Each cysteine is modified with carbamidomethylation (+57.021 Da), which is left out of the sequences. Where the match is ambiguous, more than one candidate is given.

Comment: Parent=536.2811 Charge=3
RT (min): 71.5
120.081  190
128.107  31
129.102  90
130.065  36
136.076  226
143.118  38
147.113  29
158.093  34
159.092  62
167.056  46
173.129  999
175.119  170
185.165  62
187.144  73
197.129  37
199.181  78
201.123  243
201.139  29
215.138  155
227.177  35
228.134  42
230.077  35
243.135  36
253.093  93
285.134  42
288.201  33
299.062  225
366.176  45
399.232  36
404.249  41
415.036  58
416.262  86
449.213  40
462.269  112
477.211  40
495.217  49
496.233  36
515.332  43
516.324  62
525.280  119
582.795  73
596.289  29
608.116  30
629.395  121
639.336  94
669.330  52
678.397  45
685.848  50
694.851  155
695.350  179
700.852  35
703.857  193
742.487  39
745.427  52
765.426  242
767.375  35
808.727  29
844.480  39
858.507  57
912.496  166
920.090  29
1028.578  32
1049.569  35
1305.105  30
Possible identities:
  SLELDHFSYVQLR 0.99
Mods: none
Precursor error: +4.0 ppm
Intensity explained: 66%
Cleavages seen: 11 of 12
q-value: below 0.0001
Protein match: Calmin (Clmn, Q8C5W0)
Position in protein: 938-950
Organism: Mus musculus
Assigned peaks: immonium F (120.081); immonium Y (136.076); y1-NH3 (158.093); a2 (173.129); y1 (175.119); b2 (201.123); internal LE-CO (215.138); internal VQ (228.134); internal LE (243.135); internal DH (253.093); internal HF (285.134); y2 (288.201); internal LDH (366.176); y3-NH3 (399.232); y3 (416.262); internal ELDH (495.217); y4 (515.332); y8 2+ (525.280); y9 2+ (582.795); b10 2+ (596.289); y10 2+ (639.336); y5 (678.397); y11-H2O 2+ (694.851); y11-H2O 2+ isotope (695.350); y11 2+ (703.857); y6 (765.426); y7 (912.496)

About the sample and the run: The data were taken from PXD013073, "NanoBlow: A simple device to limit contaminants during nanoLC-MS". The origin of the sample is Mus musculus. Sample conditions: material: brain tryptic digest; dose: 100 ng peptide injected. Proteolysis was carried out with trypsin. The instrument in this experiment was Q Exactive; ions were fragmented by HCD.